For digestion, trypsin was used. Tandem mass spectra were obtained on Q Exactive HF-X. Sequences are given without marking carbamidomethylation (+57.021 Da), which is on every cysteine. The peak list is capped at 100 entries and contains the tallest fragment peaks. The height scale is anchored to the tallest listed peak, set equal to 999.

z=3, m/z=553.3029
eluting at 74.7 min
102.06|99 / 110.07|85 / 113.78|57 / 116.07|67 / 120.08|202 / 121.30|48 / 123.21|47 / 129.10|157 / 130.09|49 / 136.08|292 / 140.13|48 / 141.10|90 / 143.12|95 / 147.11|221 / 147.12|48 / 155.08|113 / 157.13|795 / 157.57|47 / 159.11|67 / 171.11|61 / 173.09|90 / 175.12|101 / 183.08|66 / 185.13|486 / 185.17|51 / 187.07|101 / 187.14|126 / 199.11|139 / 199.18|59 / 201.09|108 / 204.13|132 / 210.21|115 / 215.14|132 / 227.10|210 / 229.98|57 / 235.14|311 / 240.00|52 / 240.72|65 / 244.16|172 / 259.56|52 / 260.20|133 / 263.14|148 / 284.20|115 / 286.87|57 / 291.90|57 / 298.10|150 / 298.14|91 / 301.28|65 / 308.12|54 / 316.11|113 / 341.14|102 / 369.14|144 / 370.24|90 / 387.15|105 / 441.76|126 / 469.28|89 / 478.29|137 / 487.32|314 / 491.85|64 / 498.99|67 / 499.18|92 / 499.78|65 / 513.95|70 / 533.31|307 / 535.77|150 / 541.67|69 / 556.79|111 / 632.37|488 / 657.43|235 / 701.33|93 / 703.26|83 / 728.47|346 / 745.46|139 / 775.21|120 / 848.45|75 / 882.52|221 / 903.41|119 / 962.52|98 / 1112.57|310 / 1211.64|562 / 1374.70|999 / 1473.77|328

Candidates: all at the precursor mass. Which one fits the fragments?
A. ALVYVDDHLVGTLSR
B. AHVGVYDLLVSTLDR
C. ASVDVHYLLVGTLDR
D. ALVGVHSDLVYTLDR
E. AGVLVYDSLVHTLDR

Candidate A, ALVYVDDHLVGTLSR.

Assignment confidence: high, 99%
Peaks accounted for:
* 1374.70 = y12
* 157.13 = a2
* 1211.64 = y11
* 632.37 = y6
* 185.13 = b2
* 1473.77 = y13
* 235.14 = int(VY-28)
* 1112.57 = y10
* 533.31 = y5
* 136.08 = Imm-Y
* 882.52 = y8
* 263.14 = int(VY)
* 745.46 = y7
* 215.14 = int(TL)
* 187.14 = int(TL-28)
* 441.76 = y8(2+)
* 284.20 = b3
* 556.79 = y10(2+)
* 175.12 = y1
* 110.07 = Imm-H